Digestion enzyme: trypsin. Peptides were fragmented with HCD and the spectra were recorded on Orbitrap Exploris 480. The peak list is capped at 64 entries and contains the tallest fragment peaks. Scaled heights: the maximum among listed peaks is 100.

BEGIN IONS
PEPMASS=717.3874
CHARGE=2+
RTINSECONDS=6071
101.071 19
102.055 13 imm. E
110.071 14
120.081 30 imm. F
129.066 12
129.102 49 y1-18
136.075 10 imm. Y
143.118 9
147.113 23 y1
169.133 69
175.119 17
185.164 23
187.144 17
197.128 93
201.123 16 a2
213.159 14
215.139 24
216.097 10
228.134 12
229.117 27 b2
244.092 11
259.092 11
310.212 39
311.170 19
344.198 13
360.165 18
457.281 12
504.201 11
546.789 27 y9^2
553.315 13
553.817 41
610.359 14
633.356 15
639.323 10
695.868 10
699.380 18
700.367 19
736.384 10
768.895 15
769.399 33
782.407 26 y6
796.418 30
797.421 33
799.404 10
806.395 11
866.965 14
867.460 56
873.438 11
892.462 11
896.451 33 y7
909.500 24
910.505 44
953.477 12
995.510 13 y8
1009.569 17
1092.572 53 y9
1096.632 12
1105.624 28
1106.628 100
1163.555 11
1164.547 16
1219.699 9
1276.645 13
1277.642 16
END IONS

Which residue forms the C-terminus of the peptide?
Lysine, K.

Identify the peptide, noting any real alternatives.
LDIPVNPYEVFK
Reliability: confident
Other contenders: nothing close
Probably co-isolated: AGSSNPVFILDEIDKVSSDR [z=3] - b2 129.066, y1 175.119, b3 216.097, y7 806.395, b9 873.438, y10 1163.555